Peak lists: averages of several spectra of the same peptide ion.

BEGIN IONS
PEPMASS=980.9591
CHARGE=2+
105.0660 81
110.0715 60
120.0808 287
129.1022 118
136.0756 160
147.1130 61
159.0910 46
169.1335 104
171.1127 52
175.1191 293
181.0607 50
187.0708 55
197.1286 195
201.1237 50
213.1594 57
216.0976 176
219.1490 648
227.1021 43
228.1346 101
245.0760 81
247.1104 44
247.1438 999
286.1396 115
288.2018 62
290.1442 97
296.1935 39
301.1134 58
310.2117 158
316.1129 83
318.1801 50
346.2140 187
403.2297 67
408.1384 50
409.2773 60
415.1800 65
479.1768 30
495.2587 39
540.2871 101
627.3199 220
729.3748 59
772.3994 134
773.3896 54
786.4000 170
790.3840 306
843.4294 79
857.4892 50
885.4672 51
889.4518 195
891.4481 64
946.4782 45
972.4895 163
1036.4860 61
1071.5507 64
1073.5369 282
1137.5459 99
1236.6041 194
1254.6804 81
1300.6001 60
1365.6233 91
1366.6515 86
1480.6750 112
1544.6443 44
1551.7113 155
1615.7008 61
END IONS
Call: VFVADEYTM[+15.9949]VYSHIDR
Probability: 0.99
Chemical formula: C88H129N21O28S
Calculated monoisotopic mass: 1959.9037 Da
Bond coverage: 12 of 15
Organism: Escherichia coli
Residues whose order the peaks leave open: V1-F2, A4-E6
Peak assignments: 175.1191 y1 | 290.1442 y2 | 403.2297 y3 | 540.2871 y4 | 627.3199 y5 | 790.3840 y6 | 889.4518 y7 | 1036.4860 y8 | 1137.5459 y9 | 1300.6001 y10 | 1615.7008 y13 | 247.1438 b2 | 346.2140 b3 | 972.4895 y8-CH4SO | 1073.5369 y9-CH4SO | 1236.6041 y10-CH4SO | 1480.6750 y12-CH4SO | 1551.7113 y13-CH4SO | 219.1490 a2 | 171.1127 int. VA | 187.0708 int. AD | 245.0760 int. DE | 247.1104 int. M[+15.9949]V | 286.1396 int. VAD | 316.1129 int. ADE | 318.1801 int. FVA | 408.1384 int. DEY | 415.1800 int. VADE | 479.1768 int. ADEY | 110.0715 imm(H) | 120.0808 imm(F) | 136.0756 imm(Y)

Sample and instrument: Species: Escherichia coli. Dissociation method: HCD.